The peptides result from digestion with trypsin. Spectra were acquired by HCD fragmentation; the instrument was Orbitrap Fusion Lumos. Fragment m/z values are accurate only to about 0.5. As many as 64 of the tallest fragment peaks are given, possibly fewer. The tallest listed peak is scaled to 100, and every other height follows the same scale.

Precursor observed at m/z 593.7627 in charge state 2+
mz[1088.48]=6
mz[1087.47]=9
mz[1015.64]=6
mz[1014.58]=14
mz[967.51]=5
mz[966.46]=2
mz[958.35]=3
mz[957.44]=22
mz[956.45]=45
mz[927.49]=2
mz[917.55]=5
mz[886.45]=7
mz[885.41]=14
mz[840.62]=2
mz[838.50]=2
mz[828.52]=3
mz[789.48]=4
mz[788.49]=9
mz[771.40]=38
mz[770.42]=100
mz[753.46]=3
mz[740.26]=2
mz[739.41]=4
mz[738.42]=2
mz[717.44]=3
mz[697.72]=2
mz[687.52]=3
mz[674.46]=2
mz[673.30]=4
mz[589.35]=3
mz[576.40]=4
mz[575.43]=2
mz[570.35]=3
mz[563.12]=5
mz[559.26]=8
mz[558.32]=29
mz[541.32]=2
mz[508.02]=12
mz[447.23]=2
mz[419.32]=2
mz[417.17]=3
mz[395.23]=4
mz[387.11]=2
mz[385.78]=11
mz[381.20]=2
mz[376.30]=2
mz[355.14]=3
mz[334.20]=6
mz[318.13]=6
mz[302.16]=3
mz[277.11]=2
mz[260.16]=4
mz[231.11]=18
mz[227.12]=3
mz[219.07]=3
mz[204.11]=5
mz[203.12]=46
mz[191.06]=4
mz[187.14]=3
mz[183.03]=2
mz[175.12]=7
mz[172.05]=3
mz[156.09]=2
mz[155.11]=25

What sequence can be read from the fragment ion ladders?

The precursor ion (m/z 593.7627, charge 2+) has a neutral mass of 1185.511 Da.

The y ladder begins at 19.018 (water plus a proton) and is read from the C-terminus:
y1 175.12: +156.10 = R
y3 395.23: +220.11 = a gap that may be G + Y (this step gives no order)
y4 558.32: +163.09 = Y
y5 673.30: +114.98 = D
y6 770.42: +97.12 = P
y7 885.41: +114.99 = D
y8 956.45: +71.04 = A
y9 1087.47: +131.02 = M
The gap from the last y ion to the whole peptide (MH+) is 99.05, which corresponds to V

The b series is read from the N-terminus and starts from a proton (1.007):
b2 231.11: +230.10 = a gap that may be D + D, or E + T, or M + V (this step gives no order)
b3 302.16: +71.05 = A
b4 417.17: +115.01 = D

Sequence with mass gaps: VMADPDY<gap 220.11>R.

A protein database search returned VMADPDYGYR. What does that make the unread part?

The gap of 220.11 is GY, calculated 220.085.
The peptide's calculated mass is 1185.512 Da.

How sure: 99%
Ions assigned: 175.12 is y1 | 203.12 is a2 | 231.11 is b2 | 302.16 is b3 | 385.78 is y6^2 | 395.23 is y3 | 417.17 is b4 | 541.32 is y4-NH3 | 558.32 is y4 | 559.26 is y4+i | 673.30 is y5 | 674.46 is y5+i | 770.42 is y6 | 771.40 is y6+i | 885.41 is y7 | 886.45 is y7+i | 956.45 is y8 | 957.44 is y8+i | 1087.47 is y9 | 1088.48 is y9+i